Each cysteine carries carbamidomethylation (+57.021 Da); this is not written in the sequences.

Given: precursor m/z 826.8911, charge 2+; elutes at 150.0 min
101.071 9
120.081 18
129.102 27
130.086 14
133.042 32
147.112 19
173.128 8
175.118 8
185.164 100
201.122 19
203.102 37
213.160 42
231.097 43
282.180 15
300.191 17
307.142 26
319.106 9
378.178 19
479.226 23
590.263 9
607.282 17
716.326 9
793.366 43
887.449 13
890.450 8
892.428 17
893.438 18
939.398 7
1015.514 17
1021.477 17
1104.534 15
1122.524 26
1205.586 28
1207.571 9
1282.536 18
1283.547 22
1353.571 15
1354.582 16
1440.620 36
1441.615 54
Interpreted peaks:
147.112	y1+
307.142	y2+
378.178	y3+
479.226	y4+
607.282	y5+
793.366	y6+
892.428	y7+
1021.477	y8+
1122.524	y9+
1282.536	y10+
1353.571	y11+
1440.620	y12+
213.160	b2+
300.191	b3+
129.102	y1-H2O+
130.086	y1-NH3+
590.263	y5-NH3+
282.180	b3-H2O+
185.164	a2+
173.128	int. IS-CO
201.122	int. IS
203.102	int. TE-CO
231.097	int. TE
319.106	int. SAC
101.071	imm. Q
133.042	imm. C(cam)
893.438	y7+ isotope
1283.547	y10+ isotope
1354.582	y11+ isotope
1441.615	y12+ isotope
Peptide: VISACTEVWQTACK
Confidence in the match: secure
Chemical formula: C70H113N19O23S2 | Theoretical neutral mass: 1651.7698 Da | Intensity explained: 85% | Bond coverage: 12 of 13 | Source protein: F-box/WD repeat-containing protein 2 (FBXW2, Q9UKT8) | Protein's organism: Homo sapiens | Measured neutral mass: 1651.768 Da | Order taken from the database: V1-I2

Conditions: The material is from Homo sapiens. Recorded for this sample: fraction: 09. Proteins were digested with trypsin. Fragmentation | HCD.